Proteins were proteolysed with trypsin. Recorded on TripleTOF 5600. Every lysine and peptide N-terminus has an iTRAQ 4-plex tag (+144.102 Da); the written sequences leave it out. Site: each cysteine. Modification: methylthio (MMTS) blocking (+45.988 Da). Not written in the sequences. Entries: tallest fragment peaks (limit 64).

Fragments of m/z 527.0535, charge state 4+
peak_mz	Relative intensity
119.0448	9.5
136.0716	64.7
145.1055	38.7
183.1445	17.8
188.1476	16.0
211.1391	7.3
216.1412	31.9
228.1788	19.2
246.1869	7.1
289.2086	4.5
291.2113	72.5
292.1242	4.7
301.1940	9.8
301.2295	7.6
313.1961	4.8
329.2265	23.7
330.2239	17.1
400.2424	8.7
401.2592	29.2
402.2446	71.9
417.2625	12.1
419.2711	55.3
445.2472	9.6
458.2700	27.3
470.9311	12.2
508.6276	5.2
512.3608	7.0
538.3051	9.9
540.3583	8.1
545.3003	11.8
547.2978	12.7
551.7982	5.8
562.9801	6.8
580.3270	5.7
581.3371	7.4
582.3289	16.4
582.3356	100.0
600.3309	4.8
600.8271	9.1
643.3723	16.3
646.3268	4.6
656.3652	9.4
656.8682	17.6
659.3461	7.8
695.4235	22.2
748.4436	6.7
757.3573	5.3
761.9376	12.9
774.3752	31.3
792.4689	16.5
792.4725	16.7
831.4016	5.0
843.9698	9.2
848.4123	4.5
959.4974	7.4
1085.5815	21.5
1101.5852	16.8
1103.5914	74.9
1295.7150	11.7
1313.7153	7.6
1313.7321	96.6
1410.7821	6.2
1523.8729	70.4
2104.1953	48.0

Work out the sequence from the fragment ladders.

The precursor, m/z 527.0535 with charge state 4+, has neutral mass 2104.185 Da.

In the y series, reading runs from the C-terminus and begins at water plus a proton (19.018):
y1 291.2113: +272.1935 = K(+144.10)
y2 419.2711: +128.0598 = Q
y3 582.3356: +163.0645 = Y
y4 695.4235: +113.0879 = L/I
y5 792.4725: +97.0490 = P
What is left from the last y ion to MH+: 1312.72 = residues left unassigned

In the b series, reading runs from the N-terminus and begins at a proton (1.007):
b2 329.2265: +328.2192 = tentatively A + L/I, after taking off the terminal +144.10, order unknown
b3 458.2700: +129.0435 = E
b4 545.3003: +87.0303 = S
b5 659.3461: +114.0458 = N
b6 774.3752: +115.0291 = D
b7 831.4016: +57.0264 = G
b8 1103.5914: +272.1898 = K(+144.10)
b10 1313.7321: +210.1407 = tentatively L/I + P, order unknown
b11 1410.7821: +97.0500 = P
b12 1523.8729: +113.0908 = L/I
Gap between the last b ion and the whole peptide (MH+, less water): 563.31 = residues left unassigned

Reading, N- to C-terminus: [328.2192]ESNDGK[210.1407]PLYQK (unresolved stretches are given as masses). Any L could be I.

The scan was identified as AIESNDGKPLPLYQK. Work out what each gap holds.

The gap of 328.2192 is [iTRAQ4plex]-AI, calculated 328.223.
The gap of 210.1407 is PL, calculated 210.137.
Calculated mass 2104.189 Da; observed 2104.185 Da.

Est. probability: 0.99
Assigned peaks:
- 291.2113: y1
- 419.2711: y2
- 582.3356: y3
- 695.4235: y4
- 792.4725: y5
- 329.2265: b2
- 458.2700: b3
- 545.3003: b4
- 659.3461: b5
- 774.3752: b6
- 831.4016: b7
- 1103.5914: b8
- 600.8271: b9++
- 1313.7321: b10
- 1410.7821: b11
- 1523.8729: b12
- 843.9698: b13++
- 401.2592: y2-H2O
- 402.2446: y2-NH3
- 757.3573: b6-NH3
- 1085.5815: b8-H2O
- 1295.7150: b10-H2O
- 330.2239: int(GK)
- 540.3583: int(GKPL)